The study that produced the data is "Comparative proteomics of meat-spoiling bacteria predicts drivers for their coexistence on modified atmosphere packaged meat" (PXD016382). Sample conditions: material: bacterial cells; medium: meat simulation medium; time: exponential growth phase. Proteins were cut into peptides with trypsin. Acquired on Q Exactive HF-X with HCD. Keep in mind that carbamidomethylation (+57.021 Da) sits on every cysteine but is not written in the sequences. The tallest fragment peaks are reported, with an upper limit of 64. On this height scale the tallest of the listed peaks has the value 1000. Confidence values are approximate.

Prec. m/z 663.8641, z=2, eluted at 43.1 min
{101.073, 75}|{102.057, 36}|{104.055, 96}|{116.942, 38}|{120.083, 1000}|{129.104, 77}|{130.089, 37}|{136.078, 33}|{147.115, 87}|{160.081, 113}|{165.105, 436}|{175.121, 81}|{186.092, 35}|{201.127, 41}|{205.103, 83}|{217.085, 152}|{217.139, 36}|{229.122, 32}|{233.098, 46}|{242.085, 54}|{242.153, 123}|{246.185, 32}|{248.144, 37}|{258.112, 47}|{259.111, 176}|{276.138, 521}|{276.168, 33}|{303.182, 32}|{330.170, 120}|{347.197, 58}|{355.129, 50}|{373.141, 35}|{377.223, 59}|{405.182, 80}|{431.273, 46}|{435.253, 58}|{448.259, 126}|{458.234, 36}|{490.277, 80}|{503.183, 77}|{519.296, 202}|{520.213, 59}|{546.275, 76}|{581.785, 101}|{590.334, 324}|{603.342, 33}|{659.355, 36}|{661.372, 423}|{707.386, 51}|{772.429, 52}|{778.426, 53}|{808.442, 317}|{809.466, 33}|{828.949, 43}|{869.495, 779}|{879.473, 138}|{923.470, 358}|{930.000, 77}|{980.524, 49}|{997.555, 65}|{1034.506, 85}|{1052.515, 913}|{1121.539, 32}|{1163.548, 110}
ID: TDIQPLINEGAR
Chance of being right: 99%
PTMs: none
Chemical formula: C56H95N17O20
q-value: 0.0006
From protein: Acyl-CoA dehydratase activase-related protein (RAK27_08975, A0AAW9JT65)
Measured neutral mass: 1325.714 Da
Order not fixed by the main ion series: T1-D2, P5-L6, N8-E9, G10-A11
Fragment ions:
101.073,imm(Q)
102.057,imm(E)
175.121,y1
217.085,b2
303.182,y3
330.170,b3
435.253,y8²⁺
458.234,b4
490.277,y9-H2O²⁺
546.275,y5
659.355,y6
869.495,y8
980.524,y9-NH3
997.555,y9
Probably mixed in: FQEDFAAAATTR, charge 2, m/z 664.33; its peaks: b2 276.138, y2 276.168, y3 377.223, b3 405.182, y4 448.259, y5 519.296, b4 520.213, y6 590.334, y7 661.372, y8 808.442, y9 923.470, y10 1052.515